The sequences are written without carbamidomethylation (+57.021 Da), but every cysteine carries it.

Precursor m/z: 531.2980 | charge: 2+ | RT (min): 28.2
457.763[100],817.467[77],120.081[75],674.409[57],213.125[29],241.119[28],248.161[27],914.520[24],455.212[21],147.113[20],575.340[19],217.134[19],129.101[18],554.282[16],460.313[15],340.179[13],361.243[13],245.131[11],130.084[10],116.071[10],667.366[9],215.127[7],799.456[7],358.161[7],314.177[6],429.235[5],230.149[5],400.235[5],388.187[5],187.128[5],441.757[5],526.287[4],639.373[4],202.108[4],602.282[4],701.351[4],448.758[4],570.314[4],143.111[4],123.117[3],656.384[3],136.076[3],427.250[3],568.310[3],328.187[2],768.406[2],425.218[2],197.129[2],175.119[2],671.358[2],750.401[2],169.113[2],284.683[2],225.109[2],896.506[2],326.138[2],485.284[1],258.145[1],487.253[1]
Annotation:
  147.11 y1+
  248.16 y2+
  361.24 y3+
  460.31 y4+
  575.34 y5+
  674.41 y6+
  817.47 y7+
  914.52 y8+
  457.76 y8++
  245.13 b2+
  388.19 b3+
  487.25 b4+
  602.28 b5+
  701.35 b6+
  129.10 y1-H2O+
  130.08 y1-NH3+
  230.15 y2-H2O+
  799.46 y7-H2O+
  400.24 y7-H2O++
  896.51 y8-H2O+
  448.76 y8-H2O++
  217.13 a2+
  213.13 int. PE[+14.0157]-CO
  241.12 int. PE[+14.0157]
  328.19 int. DVL
  358.16 int. E[+14.0157]VD
  429.24 int. DVLT
  455.21 int. PE[+14.0157]VD
  554.28 int. PE[+14.0157]VDV
  667.37 int. PE[+14.0157]VDVL
  120.08 Imm-F
Likeliest peptide: FPE[+14.0157]VDVLTK, high
Mods: methylation on E3 | Molecular formula: C50H80N10O15 | Error: +0.9 ppm | Explained intensity: 86% | Cleavages seen: 8 of 8 | Order taken from the database: none

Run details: Material from Homo sapiens was analysed. The study tests whether human amniotic fluid glycoproteins bind the macrophage galactose-type C-type lectin (MGL, CLEC10A), a possible immunoregulatory route during pregnancy. Amniotic fluid proteins were isolated by MGL pull-down and by the GalNAc-binding lectins WFL and VVL, and identified by LC-MS/MS. MGL-isolated proteins were also separated by gel into fractions. The sample: material: amniotic fluid. Protein cleavage by trypsin. Measurements were performed with Orbitrap Exploris 480 as the instrument.